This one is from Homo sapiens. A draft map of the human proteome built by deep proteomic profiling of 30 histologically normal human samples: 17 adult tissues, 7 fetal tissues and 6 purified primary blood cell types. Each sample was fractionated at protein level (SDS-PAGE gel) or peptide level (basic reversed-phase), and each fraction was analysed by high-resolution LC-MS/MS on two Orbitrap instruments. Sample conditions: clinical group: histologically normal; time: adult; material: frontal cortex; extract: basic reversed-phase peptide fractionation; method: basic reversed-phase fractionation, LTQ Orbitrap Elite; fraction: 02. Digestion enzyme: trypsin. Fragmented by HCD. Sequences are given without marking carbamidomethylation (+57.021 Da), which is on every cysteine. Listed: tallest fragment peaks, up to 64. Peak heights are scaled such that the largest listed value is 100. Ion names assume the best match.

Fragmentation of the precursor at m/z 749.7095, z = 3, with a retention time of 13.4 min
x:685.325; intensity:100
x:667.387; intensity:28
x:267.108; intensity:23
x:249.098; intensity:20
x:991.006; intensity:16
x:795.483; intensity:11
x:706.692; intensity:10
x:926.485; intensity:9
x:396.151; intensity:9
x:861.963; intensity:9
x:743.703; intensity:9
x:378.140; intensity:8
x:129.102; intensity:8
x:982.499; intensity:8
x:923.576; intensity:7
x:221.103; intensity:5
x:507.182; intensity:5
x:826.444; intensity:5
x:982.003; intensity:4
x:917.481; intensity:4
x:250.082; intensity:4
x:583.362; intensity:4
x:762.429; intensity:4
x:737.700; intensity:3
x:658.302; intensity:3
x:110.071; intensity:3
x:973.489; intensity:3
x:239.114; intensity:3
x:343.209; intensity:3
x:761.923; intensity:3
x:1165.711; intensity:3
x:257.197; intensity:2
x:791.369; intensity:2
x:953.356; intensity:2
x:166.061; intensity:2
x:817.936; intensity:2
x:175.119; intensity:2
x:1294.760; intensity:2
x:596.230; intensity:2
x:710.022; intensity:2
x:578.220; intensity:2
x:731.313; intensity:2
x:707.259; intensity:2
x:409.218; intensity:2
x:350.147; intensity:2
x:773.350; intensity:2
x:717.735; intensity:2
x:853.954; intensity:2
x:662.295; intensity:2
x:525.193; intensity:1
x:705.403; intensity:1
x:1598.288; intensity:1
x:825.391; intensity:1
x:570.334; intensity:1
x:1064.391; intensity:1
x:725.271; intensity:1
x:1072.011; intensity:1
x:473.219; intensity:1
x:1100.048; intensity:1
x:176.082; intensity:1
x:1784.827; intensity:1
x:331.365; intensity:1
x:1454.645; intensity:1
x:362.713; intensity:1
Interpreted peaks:
* 175.119 = y1
* 343.209 = y3
* 570.334 = y5
* 667.387 = y6
* 795.483 = y7
* 923.576 = y8
* 1165.711 = y11
* 583.362 = y11(2+)
* 1294.760 = y12
* 761.923 = y14(2+)
* 826.444 = y15(2+)
* 861.963 = y16(2+)
* 926.485 = y17(2+)
* 991.006 = y18(2+)
* 706.692 = y19(3+)
* 267.108 = b2
* 396.151 = b3
* 525.193 = b4
* 596.230 = b5
* 725.271 = b6
* 953.356 = b8
* 817.936 = y15-NH3(2+)
* 917.481 = y17-H2O(2+)
* 982.003 = y18-H2O(2+)
* 982.499 = y18-NH3(2+)
* 249.098 = b2-H2O
* 378.140 = b3-H2O
* 507.182 = b4-H2O
* 578.220 = b5-H2O
* 707.259 = b6-H2O
* 1064.391 = b9-H2O
* 239.114 = a2
* 743.703 = precursor-H2O(3+)
* 257.197 = internal KK
* 110.071 = immonium H
* 762.429 = y14(2+) isotope
Peptide call: EHEEAENNEGGKKKPVQAPR
Assignment confidence: firm
Lower-ranked matches: none
Cleavages seen: 14 of 19
Taxon: Homo sapiens